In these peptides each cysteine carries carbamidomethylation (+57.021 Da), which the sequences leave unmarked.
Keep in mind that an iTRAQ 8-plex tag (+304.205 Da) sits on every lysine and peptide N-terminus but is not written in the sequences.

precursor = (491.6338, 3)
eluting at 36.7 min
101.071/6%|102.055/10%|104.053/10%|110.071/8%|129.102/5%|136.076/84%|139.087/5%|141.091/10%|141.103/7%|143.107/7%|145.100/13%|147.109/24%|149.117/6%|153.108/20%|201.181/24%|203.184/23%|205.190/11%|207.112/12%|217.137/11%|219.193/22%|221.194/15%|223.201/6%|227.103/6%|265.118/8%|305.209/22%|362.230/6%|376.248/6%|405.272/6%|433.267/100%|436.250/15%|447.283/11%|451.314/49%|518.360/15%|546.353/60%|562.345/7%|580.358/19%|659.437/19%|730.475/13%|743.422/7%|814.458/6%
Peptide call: QLLAYEK, very strong
PTMs: only the fixed ones
Molecular formula: C54[13C]14H113N15[15N]2O18
Mass error: -4.4 ppm
Intensity explained: 59%
Cleavages seen: 6 of 6
Taxon: Capra hircus
Peak identities: imm(Q) 101.071; imm(E) 102.055; imm(Y) 136.076; intact tag 305.209; a(1) 405.272; b(1) 433.267; y(1) 451.314; a(2) 518.360; b(2) 546.353; y(2)-H2O 562.345; y(2) 580.358; b(3) 659.437; b(4) 730.475; y(3) 743.422; y(4) 814.458

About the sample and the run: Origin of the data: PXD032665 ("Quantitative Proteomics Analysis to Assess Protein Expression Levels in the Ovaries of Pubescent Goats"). Species sampled: Capra hircus. Cleavage enzyme: trypsin. Data were collected on Q Exactive HF.